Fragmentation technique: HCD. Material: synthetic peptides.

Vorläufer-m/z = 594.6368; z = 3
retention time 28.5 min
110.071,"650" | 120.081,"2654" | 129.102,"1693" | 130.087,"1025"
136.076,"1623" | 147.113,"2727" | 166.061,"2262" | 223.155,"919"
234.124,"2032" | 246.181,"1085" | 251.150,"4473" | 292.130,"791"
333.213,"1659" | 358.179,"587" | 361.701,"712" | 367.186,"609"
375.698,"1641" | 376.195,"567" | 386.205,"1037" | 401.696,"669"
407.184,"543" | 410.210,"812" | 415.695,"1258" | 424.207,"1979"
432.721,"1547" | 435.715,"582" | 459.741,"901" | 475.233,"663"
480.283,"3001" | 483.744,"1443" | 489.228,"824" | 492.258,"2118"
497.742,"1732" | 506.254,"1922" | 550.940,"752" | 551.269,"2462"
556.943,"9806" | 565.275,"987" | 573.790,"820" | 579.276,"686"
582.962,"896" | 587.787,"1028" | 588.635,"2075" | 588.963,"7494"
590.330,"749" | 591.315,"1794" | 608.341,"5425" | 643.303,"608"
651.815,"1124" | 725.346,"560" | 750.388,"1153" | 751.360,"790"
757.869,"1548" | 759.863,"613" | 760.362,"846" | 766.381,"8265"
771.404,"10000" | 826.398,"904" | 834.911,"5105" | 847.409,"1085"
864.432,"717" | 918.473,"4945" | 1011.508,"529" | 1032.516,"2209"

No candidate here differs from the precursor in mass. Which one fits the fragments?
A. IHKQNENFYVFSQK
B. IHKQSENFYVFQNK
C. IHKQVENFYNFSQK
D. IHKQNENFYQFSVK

Candidate D. Matches among the b and y ions: 17 for A, 4 for B, 4 for C and 22 for D.

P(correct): 0.99
Fragment ions:
  110.071 imm H
  120.081 imm F
  129.102 y1-H2O
  130.087 y1-NH3
  136.076 imm Y
  147.113 y1
  223.155 a2
  246.181 y2
  251.150 b2
  292.130 int YQ
  333.213 y3
  367.186 b6-NH3(2+)
  375.698 b6(2+)
  386.205 y6(2+)
  424.207 b7-NH3(2+)
  432.721 b7(2+)
  459.741 y7(2+)
  480.283 y4
  497.742 b8-NH3(2+)
  506.254 b8(2+)
  556.943 y13(3+)
  579.276 b9-NH3(2+)
  587.787 b9(2+)
  588.635 precursor-H2O(3+)
  588.963 precursor-NH3(3+)
  590.330 y5-H2O
  591.315 y5-NH3
  608.341 y5
  643.303 b10-NH3(2+)
  651.815 b10(2+)
  725.346 b11(2+)
  750.388 b6
  757.869 y12-NH3(2+)
  759.863 b12-H2O(2+)
  760.362 b12-H2O(2+) iso1
  766.381 y12(2+)
  771.404 y6
  826.398 y13-NH3(2+)
  834.911 y13(2+)
  847.409 b7-NH3
  864.432 b7
  918.473 y7
  1011.508 b8
  1032.516 y8